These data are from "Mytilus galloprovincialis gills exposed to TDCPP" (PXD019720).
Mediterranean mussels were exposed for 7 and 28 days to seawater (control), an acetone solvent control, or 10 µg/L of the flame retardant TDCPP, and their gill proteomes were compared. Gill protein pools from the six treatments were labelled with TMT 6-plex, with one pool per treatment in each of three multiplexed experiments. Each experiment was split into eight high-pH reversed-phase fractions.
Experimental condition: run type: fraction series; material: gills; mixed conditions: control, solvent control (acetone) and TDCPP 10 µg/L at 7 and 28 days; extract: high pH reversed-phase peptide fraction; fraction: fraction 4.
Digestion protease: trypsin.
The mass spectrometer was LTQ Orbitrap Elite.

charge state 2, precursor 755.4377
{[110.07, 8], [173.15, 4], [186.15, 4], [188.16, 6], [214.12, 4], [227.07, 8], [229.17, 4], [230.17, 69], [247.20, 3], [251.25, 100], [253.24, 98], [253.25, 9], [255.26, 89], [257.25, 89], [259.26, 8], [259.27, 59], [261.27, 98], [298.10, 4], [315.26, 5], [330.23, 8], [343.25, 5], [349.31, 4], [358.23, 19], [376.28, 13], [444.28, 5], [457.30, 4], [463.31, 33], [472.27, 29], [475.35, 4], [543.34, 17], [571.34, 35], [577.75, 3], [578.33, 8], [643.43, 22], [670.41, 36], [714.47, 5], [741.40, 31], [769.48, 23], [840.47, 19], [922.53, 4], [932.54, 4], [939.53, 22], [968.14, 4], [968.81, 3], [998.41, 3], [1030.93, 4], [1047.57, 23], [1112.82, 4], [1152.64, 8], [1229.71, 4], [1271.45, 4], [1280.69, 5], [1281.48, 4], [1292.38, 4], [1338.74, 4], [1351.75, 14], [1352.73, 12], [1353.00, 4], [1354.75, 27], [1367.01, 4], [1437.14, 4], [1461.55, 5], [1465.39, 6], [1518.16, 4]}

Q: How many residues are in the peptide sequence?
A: The peptide is 9 residues long.

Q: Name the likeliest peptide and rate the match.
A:
  (tmt)-QNVVVYDSK(tmt) (prob. 99%)

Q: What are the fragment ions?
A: intact tag = 230.17, b4 = 670.41, b3 = 571.34, y2 = 463.31, y4 = 741.40, b2 = 472.27, b7 = 1047.57, b5 = 769.48, y6 = 939.53, y5 = 840.47, b1 = 358.23, a3 = 543.34, y1 = 376.28, a1 = 330.23, y3 = 578.33, y8 = 1152.64, a2 = 444.28, b6 = 932.54

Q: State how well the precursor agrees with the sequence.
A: The deviation from the calculated m/z of 755.4375 is +0.3 ppm.

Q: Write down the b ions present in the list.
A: b1, b2, b3, b4, b5, b6 and b7.

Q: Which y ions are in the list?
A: y1, y2, y3, y4, y5, y6 and y8.

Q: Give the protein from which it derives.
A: Serine/threonine/tyrosine-interacting-like protein 1 (MGAL_10B083836, A0A8B6C3Y7), residues 91 to 99; the same sequence is also encoded elsewhere (other genes: 1).